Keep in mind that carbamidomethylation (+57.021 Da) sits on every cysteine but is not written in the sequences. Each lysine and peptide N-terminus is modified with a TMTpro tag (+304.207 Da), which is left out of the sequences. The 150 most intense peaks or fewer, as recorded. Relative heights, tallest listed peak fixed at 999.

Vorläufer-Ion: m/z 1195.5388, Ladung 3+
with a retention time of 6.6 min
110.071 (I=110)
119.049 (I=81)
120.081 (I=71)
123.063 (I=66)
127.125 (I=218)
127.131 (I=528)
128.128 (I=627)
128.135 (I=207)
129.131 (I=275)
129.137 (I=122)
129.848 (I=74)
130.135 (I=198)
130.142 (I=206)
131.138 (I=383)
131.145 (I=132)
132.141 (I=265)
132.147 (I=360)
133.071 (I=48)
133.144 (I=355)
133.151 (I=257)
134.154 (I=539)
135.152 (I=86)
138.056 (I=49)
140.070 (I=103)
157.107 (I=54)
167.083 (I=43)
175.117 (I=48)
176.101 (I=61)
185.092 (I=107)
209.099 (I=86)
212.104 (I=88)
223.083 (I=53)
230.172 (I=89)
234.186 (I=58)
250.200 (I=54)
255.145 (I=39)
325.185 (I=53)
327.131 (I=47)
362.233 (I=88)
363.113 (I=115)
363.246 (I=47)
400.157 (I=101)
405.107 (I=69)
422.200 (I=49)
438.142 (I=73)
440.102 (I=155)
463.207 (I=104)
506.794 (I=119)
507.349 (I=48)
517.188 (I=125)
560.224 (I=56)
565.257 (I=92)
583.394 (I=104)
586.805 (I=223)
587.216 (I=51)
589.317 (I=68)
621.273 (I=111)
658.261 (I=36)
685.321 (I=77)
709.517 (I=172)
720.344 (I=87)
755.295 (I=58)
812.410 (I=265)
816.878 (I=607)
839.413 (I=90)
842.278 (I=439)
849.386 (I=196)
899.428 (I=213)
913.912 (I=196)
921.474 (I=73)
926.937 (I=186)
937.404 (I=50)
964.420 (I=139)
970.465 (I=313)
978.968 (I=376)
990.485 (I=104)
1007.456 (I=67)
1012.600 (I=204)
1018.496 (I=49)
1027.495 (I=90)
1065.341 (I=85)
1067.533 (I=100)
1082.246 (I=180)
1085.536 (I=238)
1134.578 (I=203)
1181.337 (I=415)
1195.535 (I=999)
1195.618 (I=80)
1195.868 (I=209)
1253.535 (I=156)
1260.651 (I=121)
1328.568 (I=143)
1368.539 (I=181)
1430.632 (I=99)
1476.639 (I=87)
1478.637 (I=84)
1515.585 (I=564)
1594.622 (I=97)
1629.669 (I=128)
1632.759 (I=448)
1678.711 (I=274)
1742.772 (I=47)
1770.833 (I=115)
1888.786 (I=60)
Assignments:
- y1, 175.117
- y3, 463.207
- y5, 621.273
- y6, 720.344
- y7, 849.386
- y8, 964.420
- y11, 1368.539
- y12, 1515.585
- b3 2+, 506.794
- b4 2+, 586.805
- b9, 1632.759
- b9 2+, 816.878
- b12 2+, 978.968
- y1-H2O, 157.107
- b11-NH3 2+, 913.912
- b12-NH3 2+, 970.465
- a1, 709.517
- precursor 3+, 1195.535
- internal PNL, 325.185
- internal DPN, 327.131
- internal EDC, 405.107
- imm(F), 120.081
- reporter ion, 127.125
- reporter ion, 127.131
- reporter ion, 128.128
- reporter ion, 128.135
- reporter ion, 129.131
- reporter ion, 129.137
- reporter ion, 130.135
- reporter ion, 130.142
- reporter ion, 131.138
- reporter ion, 131.145
- reporter ion, 132.141
- reporter ion, 132.147
- reporter ion, 133.144
- reporter ion, 133.151
- reporter ion, 134.154
- reporter ion, 135.152
- precursor 3+ 13C, 1195.868
Candidate sequences:
  KCDCSGNSDPNLIFEDCDEVTGQCR: confident
PTMs: only the fixed ones | Elemental formula: C132[13C]14H232N38[15N]4O54S4 | Precursor mass error: +0.4 ppm | From protein: Laminin subunit alpha-4 (LAMA4, Q16363) | Protein positions: 186-210 | Species: Homo sapiens | Order taken from the database: K1-D3, S5-D9, P10-L12, E15-C17, T21-G22, Q23-C24

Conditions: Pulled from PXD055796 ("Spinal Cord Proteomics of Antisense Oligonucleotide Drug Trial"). Species of origin: Homo sapiens. The sample: run type: fraction series; material: spinal cord tissue; extract: high-pH reversed-phase peptide fraction; fraction: 55. The digesting enzyme was trypsin. Mass spectrometer: Orbitrap Astral. Fragmentation method: HCD.